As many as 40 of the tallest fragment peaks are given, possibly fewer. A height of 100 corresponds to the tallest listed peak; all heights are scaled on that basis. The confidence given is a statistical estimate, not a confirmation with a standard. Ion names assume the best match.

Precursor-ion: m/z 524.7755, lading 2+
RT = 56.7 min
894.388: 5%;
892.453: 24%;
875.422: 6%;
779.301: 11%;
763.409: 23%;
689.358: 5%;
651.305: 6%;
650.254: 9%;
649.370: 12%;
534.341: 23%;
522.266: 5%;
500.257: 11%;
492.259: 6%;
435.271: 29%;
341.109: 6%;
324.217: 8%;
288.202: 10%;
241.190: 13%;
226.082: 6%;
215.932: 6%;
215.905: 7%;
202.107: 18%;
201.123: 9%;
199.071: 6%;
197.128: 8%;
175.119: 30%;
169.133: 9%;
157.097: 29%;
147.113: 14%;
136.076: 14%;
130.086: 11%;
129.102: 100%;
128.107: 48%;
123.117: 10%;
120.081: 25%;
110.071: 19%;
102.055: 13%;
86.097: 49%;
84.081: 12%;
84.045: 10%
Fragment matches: y1 +R (175.119); y2 +I (288.202); y3 +F (435.271); y4 +V (534.341); y5 +D (649.370); y6 +N (763.409); y7 +E (892.453); b2 +GV (157.097); y7-NH3 (875.422); a2 (129.102); immonium E-H2O (84.045); immonium L/I (86.097); immonium E (102.055); immonium F (120.081)
Proposed peptide: GVENDVFIR (confidence 99%)
Mods: none
Monoisotopic mass: 1047.5349 Da
Matched intensity: 58%
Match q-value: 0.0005
Protein: Sucrase-isomaltase, intestinal (Mgam, A0A571BF69)
Organism: Mus musculus
Observed mass: 1047.536 Da
Residues whose order the peaks leave open: G1-V2

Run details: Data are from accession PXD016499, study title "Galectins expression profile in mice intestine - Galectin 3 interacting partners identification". Sample species: Mus musculus. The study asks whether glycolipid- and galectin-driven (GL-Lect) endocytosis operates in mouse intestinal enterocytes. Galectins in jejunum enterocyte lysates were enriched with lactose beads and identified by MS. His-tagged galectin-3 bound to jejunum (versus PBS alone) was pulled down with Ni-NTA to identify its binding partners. Sample conditions: strain: C57BL/6; material: jejunum enterocytes. Proteins were proteolysed with trypsin. Spectra were acquired by HCD fragmentation.